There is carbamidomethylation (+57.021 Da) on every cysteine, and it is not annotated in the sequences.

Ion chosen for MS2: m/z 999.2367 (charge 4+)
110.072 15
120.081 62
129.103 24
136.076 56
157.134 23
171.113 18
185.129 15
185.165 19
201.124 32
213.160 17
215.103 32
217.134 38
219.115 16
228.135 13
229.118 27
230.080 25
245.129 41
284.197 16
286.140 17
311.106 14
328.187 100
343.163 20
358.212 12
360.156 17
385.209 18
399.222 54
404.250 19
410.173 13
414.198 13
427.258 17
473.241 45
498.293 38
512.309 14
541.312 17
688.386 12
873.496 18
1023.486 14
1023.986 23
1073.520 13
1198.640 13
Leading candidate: VDIVAINDPFIDLNYM(ox)VYMFQYDSTHGKFHGTVK (confidence 80%); alternatively VDIVAINDPFIDLNYMVYM(ox)FQYDSTHGKFHGTVK (confidence 5%)
Taxon: Homo sapiens
Fragment annotation (top candidate): b3 328.187, immonium F 120.081, immonium Y 136.076, internal DIVA 399.222, internal DPFI 473.241, internal PF 245.129, b5 498.293, internal PF-CO 217.134, internal TV 201.124, b2 215.103, internal DI 229.118, internal ND 230.080, y1-H2O 129.103, internal AI-CO 157.134, y17²⁺ iso1 1023.986, internal IND 343.163, internal IV-CO 185.165, y4 404.250, internal VA 171.113, y8 873.496, internal DPF 360.156, internal IV 213.160, b4 427.258, y5 541.312, internal IVA 284.197, internal AI 185.129, immonium H 110.072, internal YM(ox) 311.106, y17²⁺ 1023.486, y11 1198.640, internal YM(ox)V 410.173, internal IN 228.135, internal AIND 414.198, internal PFI 358.212, y6 688.386

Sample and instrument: The sample was taken from Homo sapiens. The proteins had been digested by trypsin. Fragmentation method: HCD.